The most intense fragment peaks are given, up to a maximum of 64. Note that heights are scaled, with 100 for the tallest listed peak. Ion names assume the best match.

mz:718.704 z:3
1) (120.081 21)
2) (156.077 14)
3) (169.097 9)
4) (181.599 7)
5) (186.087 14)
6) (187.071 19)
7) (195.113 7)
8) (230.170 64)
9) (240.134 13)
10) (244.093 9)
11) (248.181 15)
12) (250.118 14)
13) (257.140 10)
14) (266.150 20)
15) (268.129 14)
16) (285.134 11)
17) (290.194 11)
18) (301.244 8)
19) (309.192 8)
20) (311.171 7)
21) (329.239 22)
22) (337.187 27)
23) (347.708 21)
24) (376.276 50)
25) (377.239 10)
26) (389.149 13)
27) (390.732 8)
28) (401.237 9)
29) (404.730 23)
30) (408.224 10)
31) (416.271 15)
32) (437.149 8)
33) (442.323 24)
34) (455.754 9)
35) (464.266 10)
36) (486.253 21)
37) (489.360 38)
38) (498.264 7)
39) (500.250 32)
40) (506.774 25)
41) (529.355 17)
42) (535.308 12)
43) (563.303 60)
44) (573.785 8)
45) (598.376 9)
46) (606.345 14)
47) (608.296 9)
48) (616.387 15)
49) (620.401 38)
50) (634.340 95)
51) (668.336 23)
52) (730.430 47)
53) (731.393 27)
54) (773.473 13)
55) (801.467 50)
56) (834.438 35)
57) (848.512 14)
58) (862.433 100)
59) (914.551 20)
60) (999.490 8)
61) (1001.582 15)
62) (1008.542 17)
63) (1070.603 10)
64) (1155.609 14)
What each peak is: 376.276 is y(1) +K(tmt), 489.360 is y(2) +L, 620.401 is y(3) +M, 848.512 is y(5) +EV, 1008.542 is y(6) +C(cam), 1155.609 is y(7) +F, 377.239 is b(1) +(tmt)-F, 563.303 is b(3) +GE, 634.340 is b(4) +A, 731.393 is b(5) +P, 862.433 is b(6) +M, 999.490 is b(7) +H, 500.250 is b(7)++, 573.785 is b(8)++ +F, 535.308 is a(3), 606.345 is a(4), 834.438 is a(6), 169.097 is internal-AP, 187.071 is internal-GE, 257.140 is internal-HF-CO, 285.134 is internal-HF, 389.149 is internal-C(cam)EV, 437.149 is internal-FC(cam)E, 120.081 is imm(F), 230.170 is whole tag
Leading candidate: (tmt)-FGEAPMHFC(cam)EVMLK(tmt)
Assignment confidence: 99%
Mods: a TMT 6/10/11-plex tag on the N-terminus, carbamidomethylation on C9 and a TMT 6/10/11-plex tag on K14 | Chemical formula: C92[13C]8H154N20[15N]2O24S3 | Bond coverage: 11 of 13 | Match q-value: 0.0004 | Protein: Anaphase-promoting complex subunit 2 (Anapc2, F7EWF8) | Location: 563-576 | Species: Rattus norvegicus | Measured neutral mass: 2153.090 Da | Stretches of unproven order: G2-E3, E10-V11

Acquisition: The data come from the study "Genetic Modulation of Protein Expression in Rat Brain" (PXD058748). Sample organism: Rattus norvegicus. Recorded for this sample: material: whole brain. The sample was digested using trypsin. Fragment spectra were generated by HCD and measured on Orbitrap Fusion.